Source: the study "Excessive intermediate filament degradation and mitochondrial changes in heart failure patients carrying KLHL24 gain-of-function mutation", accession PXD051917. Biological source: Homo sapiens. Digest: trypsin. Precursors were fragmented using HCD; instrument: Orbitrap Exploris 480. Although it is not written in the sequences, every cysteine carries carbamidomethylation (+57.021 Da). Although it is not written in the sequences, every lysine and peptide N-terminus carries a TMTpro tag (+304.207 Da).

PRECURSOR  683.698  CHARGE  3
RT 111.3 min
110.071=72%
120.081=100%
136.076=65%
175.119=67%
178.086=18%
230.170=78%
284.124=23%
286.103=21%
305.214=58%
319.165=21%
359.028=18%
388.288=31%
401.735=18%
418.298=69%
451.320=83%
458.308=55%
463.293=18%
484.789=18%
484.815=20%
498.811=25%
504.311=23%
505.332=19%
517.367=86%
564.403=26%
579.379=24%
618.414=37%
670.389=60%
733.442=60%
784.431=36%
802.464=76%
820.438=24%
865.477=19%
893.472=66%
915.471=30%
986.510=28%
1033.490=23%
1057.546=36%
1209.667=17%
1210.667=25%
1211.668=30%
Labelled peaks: 175.119 y_1; 458.308 y_4; 670.389 y_6; 784.431 y_7; 915.471 y_8; 986.510 y_9; 1057.546 y_10; 418.298 b_1; 517.367 b_2; 618.414 b_3; 733.442 b_4; 893.472 b_5; 865.477 a_5; 284.124 int. PDA; 305.214 tag ion
Peptide: LVTDCVAAMNPDAVLR
ID confidence: firm, 99%
Lower-ranked matches: nothing close
Modified residues: only the fixed ones; Calculated mass: 2048.0719 Da; Protein's organism: Homo sapiens